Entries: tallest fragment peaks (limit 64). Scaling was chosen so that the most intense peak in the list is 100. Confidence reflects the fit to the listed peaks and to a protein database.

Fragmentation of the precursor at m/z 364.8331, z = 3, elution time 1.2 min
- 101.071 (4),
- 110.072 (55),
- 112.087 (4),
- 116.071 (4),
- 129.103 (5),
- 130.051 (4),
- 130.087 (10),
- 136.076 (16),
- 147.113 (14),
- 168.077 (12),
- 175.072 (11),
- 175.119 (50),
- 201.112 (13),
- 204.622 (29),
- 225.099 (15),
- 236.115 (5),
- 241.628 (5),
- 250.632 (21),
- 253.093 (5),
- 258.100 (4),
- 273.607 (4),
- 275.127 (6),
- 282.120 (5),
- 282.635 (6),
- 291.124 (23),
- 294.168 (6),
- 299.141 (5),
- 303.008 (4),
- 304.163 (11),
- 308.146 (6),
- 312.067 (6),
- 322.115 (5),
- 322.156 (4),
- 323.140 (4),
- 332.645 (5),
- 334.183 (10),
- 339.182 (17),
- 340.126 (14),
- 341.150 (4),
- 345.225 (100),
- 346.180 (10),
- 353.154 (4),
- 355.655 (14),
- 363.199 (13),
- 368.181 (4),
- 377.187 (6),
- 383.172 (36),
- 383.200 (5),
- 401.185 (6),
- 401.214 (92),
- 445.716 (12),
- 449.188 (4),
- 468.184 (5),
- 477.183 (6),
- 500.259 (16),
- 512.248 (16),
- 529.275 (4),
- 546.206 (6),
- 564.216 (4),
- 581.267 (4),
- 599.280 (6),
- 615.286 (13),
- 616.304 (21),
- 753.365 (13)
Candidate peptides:
- DSHHSQPER	high, 99%
Mods: none | Chemical formula: C43H65N17O17 | Calculated mass: 1091.4744 Da | Share of listed intensity explained: 46% | Protein match: Repetin (RPTN, Q6XPR3) | Organism: Homo sapiens | Precursor neutral mass: 1091.477 Da | Order taken from the database: D1-S2
Peak labels: 101.071 [immonium Q], 110.072 [immonium H], 112.087 [immonium R-NH3], 175.072 [a2], 175.119 [y1], 201.112 [y3(2+)], 225.099 [internal SH], 273.607 [b5-H2O(2+)], 275.127 [internal HH], 304.163 [y2], 322.115 [b3-H2O], 340.126 [b3], 368.181 [y6-H2O(2+)], 377.187 [y6(2+)], 383.200 [y3-H2O], 401.214 [y3], 445.716 [y7(2+)], 449.188 [a4], 477.183 [b4], 512.248 [y4-NH3], 529.275 [y4], 546.206 [b5-H2O], 564.216 [b5], 599.280 [y5-NH3], 616.304 [y5], 753.365 [y6]

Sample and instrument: Sample origin: Homo sapiens. The sample: material: saliva; clinical group: healthy. The protease here was trypsin. Note that fragmentation was by HCD.